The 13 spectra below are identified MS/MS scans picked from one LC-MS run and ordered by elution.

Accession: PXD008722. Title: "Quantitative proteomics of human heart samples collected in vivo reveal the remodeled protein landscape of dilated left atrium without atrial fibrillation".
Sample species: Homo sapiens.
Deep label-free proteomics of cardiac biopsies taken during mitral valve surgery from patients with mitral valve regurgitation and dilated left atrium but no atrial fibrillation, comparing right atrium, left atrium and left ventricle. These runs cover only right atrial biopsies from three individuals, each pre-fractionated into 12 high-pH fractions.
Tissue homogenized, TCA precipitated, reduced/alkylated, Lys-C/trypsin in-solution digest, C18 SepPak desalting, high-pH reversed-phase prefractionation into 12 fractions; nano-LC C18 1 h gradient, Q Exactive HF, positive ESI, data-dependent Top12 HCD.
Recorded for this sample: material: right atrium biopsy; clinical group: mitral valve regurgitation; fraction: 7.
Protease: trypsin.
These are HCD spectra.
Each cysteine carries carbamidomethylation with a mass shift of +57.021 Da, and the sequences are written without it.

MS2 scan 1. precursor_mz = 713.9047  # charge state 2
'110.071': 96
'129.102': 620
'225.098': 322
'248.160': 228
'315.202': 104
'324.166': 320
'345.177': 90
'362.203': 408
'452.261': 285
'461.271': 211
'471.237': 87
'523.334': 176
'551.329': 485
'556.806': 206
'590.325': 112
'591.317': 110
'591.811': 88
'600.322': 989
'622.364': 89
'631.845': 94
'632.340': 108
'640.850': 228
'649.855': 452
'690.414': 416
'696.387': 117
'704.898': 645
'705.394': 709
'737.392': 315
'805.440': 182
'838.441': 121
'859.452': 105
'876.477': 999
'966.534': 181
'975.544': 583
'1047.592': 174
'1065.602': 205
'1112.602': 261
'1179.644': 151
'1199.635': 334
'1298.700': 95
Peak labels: 248.16 (y2), 362.20 (y3), 461.27 (y4), 690.41 (y6), 805.44 (y7), 876.48 (y8), 975.54 (y9), 1112.60 (y10), 556.81 (y10^2+), 1199.64 (y11), 600.32 (y11^2+), 1298.70 (y12), 649.86 (y12^2+), 315.20 (b3), 452.26 (b4), 551.33 (b5), 622.36 (b6), 737.39 (b7), 838.44 (b8), 966.53 (b9), 1065.60 (b10), 1179.64 (b11), 590.33 (b11^2+), 640.85 (b12^2+), 129.10 (y1-H2O), 345.18 (y3-NH3), 859.45 (y8-NH3), 591.32 (y11-H2O^2+), 591.81 (y11-NH3^2+), 1047.59 (b10-H2O), 631.85 (b12-H2O^2+), 632.34 (b12-NH3^2+), 523.33 (a5), 704.90 (precursor-H2O^2+), 705.39 (precursor-NH3^2+), 225.10 (internal-SH), 324.17 (internal-VSH), 110.07 (H immonium)
Assignment: KVSHVADTKVNTK
Confidence in the match: almost certain, 99%
Also possible: none in contention
Taxon: Homo sapiens
Residues the ladder does not order: none

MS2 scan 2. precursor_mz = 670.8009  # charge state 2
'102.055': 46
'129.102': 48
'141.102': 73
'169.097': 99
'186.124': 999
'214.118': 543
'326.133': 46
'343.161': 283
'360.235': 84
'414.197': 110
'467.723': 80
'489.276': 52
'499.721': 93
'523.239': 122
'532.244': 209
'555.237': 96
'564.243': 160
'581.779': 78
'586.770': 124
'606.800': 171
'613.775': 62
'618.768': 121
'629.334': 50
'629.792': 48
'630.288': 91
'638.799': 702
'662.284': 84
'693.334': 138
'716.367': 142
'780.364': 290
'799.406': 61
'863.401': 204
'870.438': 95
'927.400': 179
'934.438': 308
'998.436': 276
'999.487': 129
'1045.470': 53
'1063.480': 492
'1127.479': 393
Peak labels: 360.24 (y3), 489.28 (y4), 693.33 (y6), 780.36 (y7), 927.40 (y8), 998.44 (y9), 499.72 (y9^2+), 1127.48 (y10), 564.24 (y10^2+), 613.78 (y11^2+), 214.12 (b2), 343.16 (b3), 414.20 (b4), 129.10 (y1-H2O), 629.33 (y6-CH4SO), 716.37 (y7-CH4SO), 863.40 (y8-CH4SO), 934.44 (y9-CH4SO), 467.72 (y9-CH4SO^2+), 1063.48 (y10-CH4SO), 532.24 (y10-CH4SO^2+), 555.24 (y10-H2O^2+), 581.78 (y11-CH4SO^2+), 326.13 (b3-NH3), 186.12 (a2), 638.80 (precursor-CH4SO^2+), 662.28 (precursor-NH3^2+), 102.06 (E immonium)
Assignment: NVEAM[Oxidation]SGM[Oxidation]EGRK
Confidence in the match: almost certain, 99%
Also possible: none in contention
Taxon: Homo sapiens
Residues the ladder does not order: G7-M8, G10-K12

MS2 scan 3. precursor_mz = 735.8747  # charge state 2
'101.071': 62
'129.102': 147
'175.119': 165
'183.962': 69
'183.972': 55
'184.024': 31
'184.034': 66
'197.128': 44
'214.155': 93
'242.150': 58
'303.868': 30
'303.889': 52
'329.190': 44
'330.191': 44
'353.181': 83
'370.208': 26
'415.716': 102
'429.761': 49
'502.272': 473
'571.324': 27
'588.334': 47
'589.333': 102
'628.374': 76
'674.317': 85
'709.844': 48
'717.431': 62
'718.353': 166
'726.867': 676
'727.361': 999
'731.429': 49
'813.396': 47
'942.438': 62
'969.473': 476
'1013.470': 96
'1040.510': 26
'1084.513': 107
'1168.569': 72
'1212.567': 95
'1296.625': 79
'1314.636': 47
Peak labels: 175.12 (y1), 502.27 (y4), 674.32 (y6), 415.72 (y7^2+), 242.15 (b2), 370.21 (b3), 969.47 (b9), 1040.51 (b10), 1168.57 (b11), 1296.63 (b12), 813.40 (y7-NH3), 942.44 (y8-NH3), 1013.47 (y9-NH3), 1084.51 (y10-NH3), 1212.57 (y11-NH3), 353.18 (b3-NH3), 101.07 (a1), 214.16 (a2), 726.87 (precursor-H2O^2+), 727.36 (precursor-NH3^2+)
Assignment: QLQAAERGDAQQR
Confidence in the match: almost certain, 99%
Also possible: none in contention
Taxon: Homo sapiens
Residues the ladder does not order: Q1-L2, A4-E6, G8-D9

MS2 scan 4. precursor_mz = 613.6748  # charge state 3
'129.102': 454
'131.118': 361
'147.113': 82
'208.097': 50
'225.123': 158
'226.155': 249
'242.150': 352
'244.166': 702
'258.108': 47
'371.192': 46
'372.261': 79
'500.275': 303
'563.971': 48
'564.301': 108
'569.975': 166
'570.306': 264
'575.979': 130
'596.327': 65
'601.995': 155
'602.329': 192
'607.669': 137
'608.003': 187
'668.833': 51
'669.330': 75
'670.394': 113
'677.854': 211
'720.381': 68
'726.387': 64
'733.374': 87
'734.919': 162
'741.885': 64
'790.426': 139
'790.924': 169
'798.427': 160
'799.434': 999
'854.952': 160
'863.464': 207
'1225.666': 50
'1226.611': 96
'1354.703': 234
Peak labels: 147.11 (y1), 244.17 (y2), 372.26 (y3), 670.39 (y11^2+), 734.92 (y12^2+), 799.43 (y13^2+), 863.46 (y14^2+), 575.98 (y14^3+), 242.15 (b2), 371.19 (b3), 798.43 (b13^2+), 129.10 (y1-H2O), 226.16 (y2-H2O), 790.43 (y13-H2O^2+), 790.92 (y13-NH3^2+), 854.95 (y14-NH3^2+), 225.12 (b2-NH3), 668.83 (b11-H2O^2+), 669.33 (b11-NH3^2+), 607.67 (precursor-H2O^3+), 608.00 (precursor-NH3^3+), 258.11 (internal-QE)
Assignment: LQEEQRKQENALKPK
Confidence in the match: almost certain, 99%
Also possible: none in contention
Taxon: Homo sapiens
Residues the ladder does not order: Q5-L12

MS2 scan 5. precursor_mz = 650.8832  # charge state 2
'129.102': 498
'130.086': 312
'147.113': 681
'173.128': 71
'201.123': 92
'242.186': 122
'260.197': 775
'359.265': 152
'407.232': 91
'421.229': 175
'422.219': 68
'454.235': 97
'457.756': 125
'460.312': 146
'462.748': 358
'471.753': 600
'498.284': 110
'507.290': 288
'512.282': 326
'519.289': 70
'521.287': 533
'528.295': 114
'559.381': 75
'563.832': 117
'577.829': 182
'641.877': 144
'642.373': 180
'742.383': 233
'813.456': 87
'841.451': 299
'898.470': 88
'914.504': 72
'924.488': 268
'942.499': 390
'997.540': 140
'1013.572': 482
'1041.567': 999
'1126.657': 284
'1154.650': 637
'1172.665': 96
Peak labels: 147.11 (y1), 260.20 (y2), 359.27 (y3), 460.31 (y4), 559.38 (y5), 742.38 (b6), 841.45 (b7), 421.23 (b7^2+), 942.50 (b8), 471.75 (b8^2+), 1041.57 (b9), 521.29 (b9^2+), 1154.65 (b10), 577.83 (b10^2+), 129.10 (y1-H2O), 130.09 (y1-NH3), 242.19 (y2-H2O), 924.49 (b8-H2O), 462.75 (b8-H2O^2+), 512.28 (b9-H2O^2+), 813.46 (a7), 914.50 (a8), 1013.57 (a9), 1126.66 (a10), 641.88 (precursor-H2O^2+), 642.37 (precursor-NH3^2+), 173.13 (internal-VT-CO), 201.12 (internal-VT)
Assignment: AKREQEVTVLK
Confidence in the match: almost certain, 99%
Also possible: none in contention
Taxon: Homo sapiens
Residues the ladder does not order: A1-E6

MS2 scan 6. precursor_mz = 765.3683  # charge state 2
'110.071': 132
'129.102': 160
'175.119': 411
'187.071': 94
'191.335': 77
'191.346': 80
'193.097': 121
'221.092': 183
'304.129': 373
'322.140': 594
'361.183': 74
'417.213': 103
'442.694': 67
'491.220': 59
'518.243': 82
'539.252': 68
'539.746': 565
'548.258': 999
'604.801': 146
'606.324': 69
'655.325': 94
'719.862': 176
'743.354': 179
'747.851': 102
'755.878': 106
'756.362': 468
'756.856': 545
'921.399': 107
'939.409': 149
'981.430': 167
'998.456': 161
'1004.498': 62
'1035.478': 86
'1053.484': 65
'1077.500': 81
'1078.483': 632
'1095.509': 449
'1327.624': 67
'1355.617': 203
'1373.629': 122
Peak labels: 175.12 (y1), 361.18 (y3), 998.46 (y8), 1095.51 (y9), 548.26 (y9^2+), 604.80 (y10^2+), 655.33 (y11^2+), 221.09 (b2), 322.14 (b3), 1355.62 (b12), 442.69 (y7-NH3^2+), 981.43 (y8-NH3), 491.22 (y8-NH3^2+), 1077.50 (y9-H2O), 1078.48 (y9-NH3), 539.25 (y9-H2O^2+), 539.75 (y9-NH3^2+), 304.13 (b3-H2O), 417.21 (b4-H2O), 193.10 (a2), 1327.62 (a12), 756.36 (precursor-H2O^2+), 756.86 (precursor-NH3^2+), 187.07 (internal-GE), 110.07 (H immonium)
Assignment: GYTLPPHCSRGER
Confidence in the match: almost certain, 99%
Also possible: none in contention
Taxon: Homo sapiens
Residues the ladder does not order: G1-Y2, P6-R10, G11-E12

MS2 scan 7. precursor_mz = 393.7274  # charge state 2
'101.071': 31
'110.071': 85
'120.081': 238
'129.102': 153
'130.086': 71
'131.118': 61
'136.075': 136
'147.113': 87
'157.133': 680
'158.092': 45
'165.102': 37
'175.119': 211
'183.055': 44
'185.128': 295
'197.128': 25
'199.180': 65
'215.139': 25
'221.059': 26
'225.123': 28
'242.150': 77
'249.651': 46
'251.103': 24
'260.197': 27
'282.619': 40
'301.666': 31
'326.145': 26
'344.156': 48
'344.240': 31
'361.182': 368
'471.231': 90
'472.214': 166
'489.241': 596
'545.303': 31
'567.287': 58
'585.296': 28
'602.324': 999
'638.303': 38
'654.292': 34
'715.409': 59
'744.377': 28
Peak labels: 175.12 (y1), 361.18 (y3), 489.24 (y4), 602.32 (y5), 301.67 (y5^2+), 715.41 (y6), 185.13 (b2), 158.09 (y1-NH3), 344.16 (y3-NH3), 471.23 (y4-H2O), 472.21 (y4-NH3), 585.30 (y5-NH3), 157.13 (a2), 242.15 (internal-LQ), 101.07 (Q immonium)
Assignment: ALLQGER
Confidence in the match: almost certain, 99%
Also possible: none in contention
Taxon: Homo sapiens
Residues the ladder does not order: G5-E6

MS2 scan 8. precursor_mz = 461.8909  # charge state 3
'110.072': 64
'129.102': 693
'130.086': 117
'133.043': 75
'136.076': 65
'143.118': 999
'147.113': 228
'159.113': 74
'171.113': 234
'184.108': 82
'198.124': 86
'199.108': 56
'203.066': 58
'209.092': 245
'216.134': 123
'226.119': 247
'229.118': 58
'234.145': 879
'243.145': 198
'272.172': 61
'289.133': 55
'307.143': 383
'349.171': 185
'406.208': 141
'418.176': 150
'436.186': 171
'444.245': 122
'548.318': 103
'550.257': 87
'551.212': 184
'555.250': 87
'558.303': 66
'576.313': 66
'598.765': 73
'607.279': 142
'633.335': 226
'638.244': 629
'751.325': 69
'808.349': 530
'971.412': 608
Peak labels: 147.11 (y1), 307.14 (y2), 436.19 (y3), 551.21 (y4), 638.24 (y5), 751.33 (y6), 808.35 (y7), 971.41 (y8), 550.26 (y9^2+), 607.28 (y10^2+), 171.11 (b2), 576.31 (b5), 633.34 (b6), 129.10 (y1-H2O), 130.09 (y1-NH3), 289.13 (y2-H2O), 418.18 (y3-H2O), 598.77 (y10-NH3^2+), 198.12 (b4-H2O^2+), 558.30 (b5-H2O), 143.12 (a2), 548.32 (a5), 203.07 (internal-SD), 243.15 (internal-NK), 406.21 (internal-NKY), 133.04 (C(cam) immonium), 136.08 (Y immonium)
Assignment: AVNKYGISDECK
Confidence in the match: almost certain, 99%
Also possible: none in contention
Taxon: Homo sapiens
Residues the ladder does not order: A1-V2

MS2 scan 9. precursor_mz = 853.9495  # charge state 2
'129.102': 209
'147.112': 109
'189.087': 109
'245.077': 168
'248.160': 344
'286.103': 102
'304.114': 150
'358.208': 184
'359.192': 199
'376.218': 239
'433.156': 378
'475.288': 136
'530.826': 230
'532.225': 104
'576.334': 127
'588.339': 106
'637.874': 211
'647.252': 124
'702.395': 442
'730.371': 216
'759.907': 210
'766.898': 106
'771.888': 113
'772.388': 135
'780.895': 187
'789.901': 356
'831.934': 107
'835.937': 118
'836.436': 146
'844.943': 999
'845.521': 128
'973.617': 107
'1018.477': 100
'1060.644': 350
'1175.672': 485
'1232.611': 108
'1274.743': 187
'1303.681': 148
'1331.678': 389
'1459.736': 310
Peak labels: 147.11 (y1), 248.16 (y2), 376.22 (y3), 475.29 (y4), 576.33 (y5), 845.52 (y7), 973.62 (y8), 1060.64 (y9), 530.83 (y9^2+), 1175.67 (y10), 588.34 (y10^2+), 1274.74 (y11), 637.87 (y11^2+), 702.40 (y12^2+), 759.91 (y13^2+), 189.09 (b2), 304.11 (b3), 433.16 (b4), 532.23 (b5), 647.25 (b6), 1018.48 (b9), 1232.61 (b11), 1331.68 (b12), 1459.74 (b13), 730.37 (b13^2+), 780.90 (b14^2+), 129.10 (y1-H2O), 358.21 (y3-H2O), 359.19 (y3-NH3), 286.10 (b3-H2O), 771.89 (b14-H2O^2+), 772.39 (b14-NH3^2+), 1303.68 (a12), 844.94 (precursor-H2O^2+), 245.08 (internal-DE)
Assignment: STDEVDSKRLTVQTK
Confidence in the match: almost certain, 99%
Also possible: none in contention
Taxon: Homo sapiens
Residues the ladder does not order: S1-T2

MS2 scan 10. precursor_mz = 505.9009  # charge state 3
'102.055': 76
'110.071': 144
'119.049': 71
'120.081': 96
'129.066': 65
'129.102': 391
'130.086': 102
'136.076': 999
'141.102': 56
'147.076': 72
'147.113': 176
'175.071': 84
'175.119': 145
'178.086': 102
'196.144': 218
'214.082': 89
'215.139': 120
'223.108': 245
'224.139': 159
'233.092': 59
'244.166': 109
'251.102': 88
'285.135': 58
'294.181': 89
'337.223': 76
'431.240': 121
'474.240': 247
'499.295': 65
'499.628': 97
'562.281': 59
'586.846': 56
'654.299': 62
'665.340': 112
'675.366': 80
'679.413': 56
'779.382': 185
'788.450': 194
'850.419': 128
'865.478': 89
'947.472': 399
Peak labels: 147.11 (y1), 294.18 (y2), 431.24 (y3), 665.34 (y5), 779.38 (y6), 850.42 (y7), 947.47 (y8), 474.24 (y8^2+), 251.10 (b2), 129.10 (y1-H2O), 130.09 (y1-NH3), 233.09 (b2-H2O), 223.11 (a2), 147.08 (internal-SS-CO), 175.07 (internal-SS), 285.14 (internal-FH), 654.30 (internal-PANSFH), 110.07 (H immonium), 120.08 (F immonium), 136.08 (Y immonium)
Assignment: YSSSGSPANSFHFK
Confidence in the match: almost certain, 99%
Also possible: none in contention
Taxon: Homo sapiens
Residues the ladder does not order: Y1-S2, S3-S6, S10-F11

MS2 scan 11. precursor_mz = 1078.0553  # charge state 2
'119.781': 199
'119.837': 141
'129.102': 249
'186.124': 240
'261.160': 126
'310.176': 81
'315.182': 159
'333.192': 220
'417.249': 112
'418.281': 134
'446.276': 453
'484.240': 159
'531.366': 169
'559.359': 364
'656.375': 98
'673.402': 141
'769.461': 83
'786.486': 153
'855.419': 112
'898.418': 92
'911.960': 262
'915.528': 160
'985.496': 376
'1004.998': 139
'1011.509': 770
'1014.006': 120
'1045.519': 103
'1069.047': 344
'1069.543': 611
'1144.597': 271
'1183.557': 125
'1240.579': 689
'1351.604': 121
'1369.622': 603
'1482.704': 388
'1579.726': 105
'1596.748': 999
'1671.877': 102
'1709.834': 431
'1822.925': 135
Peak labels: 310.18 (y2), 484.24 (y4), 898.42 (y7), 1011.51 (y8), 1183.56 (y10), 1240.58 (y11), 1369.62 (y12), 1482.70 (y13), 1596.75 (y14), 1709.83 (y15), 855.42 (y15^2+), 1822.93 (y16), 911.96 (y16^2+), 985.50 (y17^2+), 186.12 (b2), 333.19 (b3), 446.28 (b4), 559.36 (b5), 673.40 (b6), 786.49 (b7), 915.53 (b8), 1144.60 (b11), 1671.88 (b15), 1005.00 (b18^2+), 129.10 (y1-H2O), 1351.60 (y12-H2O), 1579.73 (y14-NH3), 315.18 (b3-H2O), 656.38 (b6-NH3), 769.46 (b7-NH3), 418.28 (a4), 531.37 (a5), 1069.05 (precursor-H2O^2+), 1069.54 (precursor-NH3^2+), 261.16 (internal-FL)
Assignment: GKFLINLEGGDIREESSYK
Confidence in the match: almost certain, 99%
Also possible: none in contention
Taxon: Homo sapiens
Residues the ladder does not order: G1-K2, G10-D11, R13-E15

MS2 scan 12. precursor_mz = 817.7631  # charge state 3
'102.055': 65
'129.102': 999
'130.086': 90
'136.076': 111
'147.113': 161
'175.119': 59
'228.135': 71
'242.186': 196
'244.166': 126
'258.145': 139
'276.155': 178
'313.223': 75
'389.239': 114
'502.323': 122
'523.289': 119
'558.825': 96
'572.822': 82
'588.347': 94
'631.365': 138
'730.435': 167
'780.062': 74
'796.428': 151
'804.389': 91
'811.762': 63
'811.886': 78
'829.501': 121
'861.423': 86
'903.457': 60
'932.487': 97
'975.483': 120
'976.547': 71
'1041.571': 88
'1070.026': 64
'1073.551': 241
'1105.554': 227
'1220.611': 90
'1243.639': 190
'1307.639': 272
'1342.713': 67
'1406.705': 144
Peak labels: 147.11 (y1), 276.16 (y2), 389.24 (y3), 502.32 (y4), 631.37 (y5), 730.44 (y6), 829.50 (y7), 1220.61 (y10), 1307.64 (y11), 1406.71 (y12), 1070.03 (y19^2+), 1105.55 (y20^2+), 780.06 (y21^3+), 242.19 (b2), 313.22 (b3), 804.39 (b8), 932.49 (b9), 523.29 (b10^2+), 572.82 (b11^2+), 811.89 (b15^2+), 861.42 (b16^2+), 975.48 (b18^2+), 129.10 (y1-H2O), 130.09 (y1-NH3), 258.15 (y2-H2O), 1243.64 (y11-CH4SO), 1342.71 (y12-CH4SO), 1073.55 (y20-CH4SO^2+), 796.43 (precursor-CH4SO^3+), 811.76 (precursor-H2O^3+), 102.06 (E immonium)
Assignment: LKATM[Oxidation]DAGKLVSDEM[Oxidation]VVELIEK
Confidence in the match: almost certain, 99%
Also possible: none in contention
Taxon: Homo sapiens
Residues the ladder does not order: T4-G8, D13-M15

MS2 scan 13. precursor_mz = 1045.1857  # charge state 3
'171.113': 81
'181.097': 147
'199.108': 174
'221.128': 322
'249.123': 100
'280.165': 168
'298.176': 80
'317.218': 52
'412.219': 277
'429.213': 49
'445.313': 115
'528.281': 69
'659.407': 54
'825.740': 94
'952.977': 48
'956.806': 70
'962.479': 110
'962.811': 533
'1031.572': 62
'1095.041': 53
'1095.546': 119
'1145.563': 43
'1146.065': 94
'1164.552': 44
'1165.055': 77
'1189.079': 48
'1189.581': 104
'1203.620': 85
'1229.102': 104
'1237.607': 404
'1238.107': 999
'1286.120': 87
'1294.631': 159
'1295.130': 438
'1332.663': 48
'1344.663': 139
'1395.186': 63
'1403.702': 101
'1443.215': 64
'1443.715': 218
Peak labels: 317.22 (y3), 445.31 (y4), 659.41 (y6), 1031.57 (y9), 1203.62 (y11), 1332.66 (y12), 1403.70 (y13), 1095.04 (y20^2+), 1145.56 (y21^2+), 1189.08 (y22^2+), 1237.61 (y23^2+), 1294.63 (y24^2+), 1443.22 (y27^2+), 962.48 (y27^3+), 249.12 (b2), 1229.10 (y23-NH3^2+), 1286.12 (y24-NH3^2+), 429.21 (b4-H2O), 528.28 (b5-H2O), 221.13 (a2), 280.17 (internal-PTV-H2O), 298.18 (internal-PTV), 412.22 (internal-PTVN), 1095.55 (y20^2+ M+1), 1146.07 (y21^2+ M+1), 1189.58 (y22^2+ M+1), 1238.11 (y23^2+ M+1), 1295.13 (y24^2+ M+1)
Assignment: TFPTVNPSTGEVICQVAEGDKEDVDKAVK
Confidence in the match: highly likely, 90%
Also possible: none in contention
Taxon: Homo sapiens
Residues the ladder does not order: T1-F2, P3-V5, G10-V16, G19-D20, K21-D23, V24-D25, A27-K29